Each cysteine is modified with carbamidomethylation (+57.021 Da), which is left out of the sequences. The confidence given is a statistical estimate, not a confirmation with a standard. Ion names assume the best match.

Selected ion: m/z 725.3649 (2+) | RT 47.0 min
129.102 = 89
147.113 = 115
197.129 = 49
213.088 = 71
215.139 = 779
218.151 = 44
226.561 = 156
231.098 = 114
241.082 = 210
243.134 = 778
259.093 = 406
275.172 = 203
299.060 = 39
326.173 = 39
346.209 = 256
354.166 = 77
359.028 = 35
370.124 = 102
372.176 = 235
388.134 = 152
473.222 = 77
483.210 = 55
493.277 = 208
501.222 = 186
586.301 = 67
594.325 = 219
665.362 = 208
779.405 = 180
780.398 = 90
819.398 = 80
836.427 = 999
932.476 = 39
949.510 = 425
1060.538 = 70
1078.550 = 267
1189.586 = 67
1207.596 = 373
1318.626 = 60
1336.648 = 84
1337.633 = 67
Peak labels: {"y1 +K": 147.113, "y2 +A": 218.151, "y3 +G": 275.172, "y4 +A": 346.209, "y5 +F": 493.277, "y6 +T": 594.325, "y7 +A": 665.362, "y8 +N": 779.405, "y9 +G": 836.427, "y10 +L": 949.510, "y11 +E": 1078.550, "y12 +E": 1207.596, "y13 +E": 1336.648, "b2 +IE": 243.134, "b3 +E": 372.176, "b4 +E": 501.222, "y1-H2O": 129.102, "y9-NH3": 819.398, "y10-NH3": 932.476, "y11-H2O": 1060.538, "y12-H2O": 1189.586, "y13-H2O": 1318.626, "b3-H2O": 354.166, "b4-H2O": 483.210, "a2": 215.139, "a4": 473.222, "internal-EE-CO": 231.098, "internal-EE-H2O": 241.082, "internal-EE": 259.093, "internal-EEE-H2O": 370.124, "internal-EEE": 388.134}
Likeliest peptide: IEEELGNATFAGAK
Probability: 99%
PTMs: none
Formula: C63H100N16O23
Monoisotopic mass: 1448.7147 Da
Precursor mass error: +0.4 ppm
Intensity explained: 92%
Bonds covered: 13 of 13
Observed mass: 1448.715 Da
Order not fixed by the main ion series: none

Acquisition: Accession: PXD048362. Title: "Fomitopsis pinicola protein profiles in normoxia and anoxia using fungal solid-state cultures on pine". The sample is from Fomitopsis pinicola. Proteins were proteolysed with trypsin. Spectrometer: Orbitrap Exploris 480.